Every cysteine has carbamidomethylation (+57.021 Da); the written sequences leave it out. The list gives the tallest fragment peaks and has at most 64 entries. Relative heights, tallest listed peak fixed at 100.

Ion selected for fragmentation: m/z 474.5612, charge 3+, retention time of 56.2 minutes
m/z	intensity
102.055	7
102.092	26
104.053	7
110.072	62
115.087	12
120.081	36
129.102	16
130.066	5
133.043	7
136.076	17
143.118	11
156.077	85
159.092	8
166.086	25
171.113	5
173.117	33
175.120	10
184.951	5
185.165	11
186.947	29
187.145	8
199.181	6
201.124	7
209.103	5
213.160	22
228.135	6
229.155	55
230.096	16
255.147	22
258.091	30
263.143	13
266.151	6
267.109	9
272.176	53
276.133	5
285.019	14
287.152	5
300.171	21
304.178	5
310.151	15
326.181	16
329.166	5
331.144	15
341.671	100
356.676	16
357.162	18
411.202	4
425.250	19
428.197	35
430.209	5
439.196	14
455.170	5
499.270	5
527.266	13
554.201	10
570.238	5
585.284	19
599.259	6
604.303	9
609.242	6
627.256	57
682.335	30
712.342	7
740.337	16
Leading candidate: TAHEMGIPCVAVH (99%)
PTMs: only the fixed ones | Formula: C60H96N18O18S2 | Calculated monoisotopic mass: 1420.6591 Da | Precursor error: +1.8 ppm | Intensity explained: 57% | Backbone bonds with an ion: 10 of 12 | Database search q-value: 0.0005 | Species: Marchantia polymorpha | Stretches of unproven order: T1-H3
Assignments: 156.077 [y1+] | 255.147 [y2+] | 326.181 [y3+] | 425.250 [y4+] | 585.284 [y5+] | 682.335 [y6+] | 341.671 [y6++] | 310.151 [b3+] | 439.196 [b4+] | 570.238 [b5+] | 627.256 [b6+] | 740.337 [b7+] | 609.242 [b6-H2O+] | 411.202 [a4+] | 599.259 [a6+] | 712.342 [a7+] | 143.118 [GI-CO internal] | 171.113 [GI internal] | 209.103 [AH internal] | 230.096 [PC-CO internal] | 258.091 [PC internal] | 267.109 [HE internal] | 331.144 [CVA internal] | 357.162 [PCV internal] | 428.197 [GIPC internal] | 430.209 [CVAV internal] | 455.170 [HEMG internal] | 527.266 [PCVAV internal] | 102.055 [E immonium] | 104.053 [M immonium] | 110.072 [H immonium] | 133.043 [C(cam) immonium]

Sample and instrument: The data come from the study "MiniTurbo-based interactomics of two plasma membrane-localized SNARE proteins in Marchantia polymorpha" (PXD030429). Organism: Marchantia polymorpha. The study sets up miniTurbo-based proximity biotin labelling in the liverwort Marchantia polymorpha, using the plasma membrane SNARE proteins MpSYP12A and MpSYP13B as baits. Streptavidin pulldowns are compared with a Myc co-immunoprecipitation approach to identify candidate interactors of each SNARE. Streptavidin or Myc-Trap pulldown, on-bead trypsin digestion, stage-tip desalting; nanoLC C18 (EASY-nLC) coupled to Q Exactive (Plus), DDA Top10/Top15 HCD. Protein digestion was performed with trypsin. Instrument: Q Exactive (fragmentation by HCD).